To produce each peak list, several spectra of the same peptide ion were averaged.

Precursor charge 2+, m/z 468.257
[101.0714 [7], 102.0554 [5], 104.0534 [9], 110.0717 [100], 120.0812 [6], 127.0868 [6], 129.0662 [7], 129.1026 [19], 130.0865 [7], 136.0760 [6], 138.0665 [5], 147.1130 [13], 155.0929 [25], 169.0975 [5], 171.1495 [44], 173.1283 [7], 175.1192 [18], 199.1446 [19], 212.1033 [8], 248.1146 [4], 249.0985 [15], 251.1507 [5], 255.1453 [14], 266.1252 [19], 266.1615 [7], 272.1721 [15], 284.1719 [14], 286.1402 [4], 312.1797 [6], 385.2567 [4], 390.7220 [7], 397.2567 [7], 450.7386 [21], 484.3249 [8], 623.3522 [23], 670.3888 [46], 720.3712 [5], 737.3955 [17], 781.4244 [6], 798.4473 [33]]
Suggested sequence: HQGEVLPR (prob. 99%)
PTMs: none
Molecular formula: C40H66N14O12
Calculated mass: 934.4985 Da
Share of listed intensity explained: 51%
Source protein: Transcriptional regulatory protein CusR (cusR, P0ACZ8)
Protein positions: 165-172
Peak identities: 101.07 Q immonium; 102.06 E immonium; 110.07 H immonium; 175.12 y1; 248.11 b2-H2O; 249.10 b2-NH3; 255.15 y2-NH3; 266.13 b2; 272.17 y2; 286.14 internal GEV; 385.26 y3; 390.72 y7-H2O²⁺; 484.32 y4; 670.39 y6; 781.42 y7-NH3; 798.45 y7

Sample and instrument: The analysed material came from Escherichia coli. These are HCD spectra.